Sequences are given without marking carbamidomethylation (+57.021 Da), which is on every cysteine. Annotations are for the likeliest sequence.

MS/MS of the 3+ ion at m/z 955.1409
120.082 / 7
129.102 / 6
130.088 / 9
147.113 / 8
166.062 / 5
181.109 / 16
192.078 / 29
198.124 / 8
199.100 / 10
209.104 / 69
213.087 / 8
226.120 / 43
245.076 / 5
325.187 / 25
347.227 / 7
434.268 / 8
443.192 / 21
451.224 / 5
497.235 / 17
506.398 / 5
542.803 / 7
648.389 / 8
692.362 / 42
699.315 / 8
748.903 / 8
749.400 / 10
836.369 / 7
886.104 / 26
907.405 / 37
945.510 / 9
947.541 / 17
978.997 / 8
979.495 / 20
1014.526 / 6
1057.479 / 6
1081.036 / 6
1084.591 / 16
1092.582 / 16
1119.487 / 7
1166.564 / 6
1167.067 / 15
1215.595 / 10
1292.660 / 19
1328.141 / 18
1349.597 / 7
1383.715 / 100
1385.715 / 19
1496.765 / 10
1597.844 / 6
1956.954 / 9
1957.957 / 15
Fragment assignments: 147.113 y1 +K; 347.227 y3 +SL; 434.268 y4 +S; 648.389 y6 +TL; 947.541 y9 +GEI; 1084.591 y10 +H; 542.803 y10++; 1383.715 y13 +PSD; 692.362 y13++; 748.903 y14++ +L; 1597.844 y15 +T; 1956.954 y18 +PDF; 978.997 y18++; 1014.526 y19++ +A; 1328.141 y25++; 209.104 b2 +AH; 836.369 b8; 907.405 b9 +A; 1119.487 b11 +PD; 1215.595 b23++; 129.102 y1-H2O; 130.088 y1-NH3; 1349.597 b13-H2O; 181.109 a2; 198.124 int PQ-CO; 213.087 int PD; 226.120 int PQ; 325.187 int PQV; 497.235 int PQVGD; 120.082 F immonium; 749.400 y14++ M+1; 1957.957 y18 M+1
Match: AHPQVGDMAPDFTLPSDHGEITLSSLK
Match probability: 99%
Alternatives: -
Modifications: none
Elemental formula: C125H195N33O42S
Error: +5.3 ppm
Backbone bonds with an ion: 13 of 26
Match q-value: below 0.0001
Protein match: thioredoxin-dependent peroxiredoxin (bcp, Q57DI7)
Organism: Brucella abortus

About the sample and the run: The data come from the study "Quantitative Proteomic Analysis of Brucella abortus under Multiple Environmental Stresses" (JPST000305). The sample comes from Brucella abortus. Experimental condition: strain: 104-M; material: cells. Proteolytic enzyme: trypsin. Instrument = Q Exactive.